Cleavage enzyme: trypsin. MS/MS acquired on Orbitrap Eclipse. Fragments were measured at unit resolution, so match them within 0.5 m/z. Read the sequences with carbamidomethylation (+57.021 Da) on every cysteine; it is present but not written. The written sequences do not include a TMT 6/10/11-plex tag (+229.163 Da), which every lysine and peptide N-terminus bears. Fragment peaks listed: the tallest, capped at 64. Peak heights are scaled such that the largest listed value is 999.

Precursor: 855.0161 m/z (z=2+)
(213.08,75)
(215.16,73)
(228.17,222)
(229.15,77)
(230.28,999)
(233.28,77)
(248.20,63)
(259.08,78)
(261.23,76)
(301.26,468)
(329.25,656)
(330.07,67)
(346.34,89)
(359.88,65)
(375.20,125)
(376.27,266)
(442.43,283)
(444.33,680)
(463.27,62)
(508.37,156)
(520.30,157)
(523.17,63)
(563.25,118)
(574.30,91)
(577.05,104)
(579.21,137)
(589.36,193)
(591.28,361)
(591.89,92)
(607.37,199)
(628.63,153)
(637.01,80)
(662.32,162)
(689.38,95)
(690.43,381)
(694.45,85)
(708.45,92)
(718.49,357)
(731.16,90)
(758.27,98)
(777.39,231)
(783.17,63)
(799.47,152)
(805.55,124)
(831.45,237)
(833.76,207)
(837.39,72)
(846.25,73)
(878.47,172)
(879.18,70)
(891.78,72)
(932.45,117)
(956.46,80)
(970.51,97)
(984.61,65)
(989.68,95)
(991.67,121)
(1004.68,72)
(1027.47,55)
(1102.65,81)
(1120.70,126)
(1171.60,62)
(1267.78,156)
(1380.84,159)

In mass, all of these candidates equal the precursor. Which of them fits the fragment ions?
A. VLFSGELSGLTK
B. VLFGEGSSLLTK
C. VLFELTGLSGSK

(C)
The b and y ions that match come to 8 for A, 8 for B and 19 for C.

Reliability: confident
Ions assigned: [(301.26, "a1"), (329.25, "b1"), (376.27, "y1"), (442.43, "b2"), (463.27, "y2"), (520.30, "y3"), (589.36, "b3"), (607.37, "y4"), (690.43, "a4"), (718.49, "b4"), (777.39, "y6"), (831.45, "b5"), (846.25, "precursor-H2O++"), (878.47, "y7"), (932.45, "b6"), (989.68, "b7"), (991.67, "y8"), (1102.65, "b8"), (1120.70, "y9"), (1171.60, "b9-H2O"), (1267.78, "y10"), (1380.84, "y11")]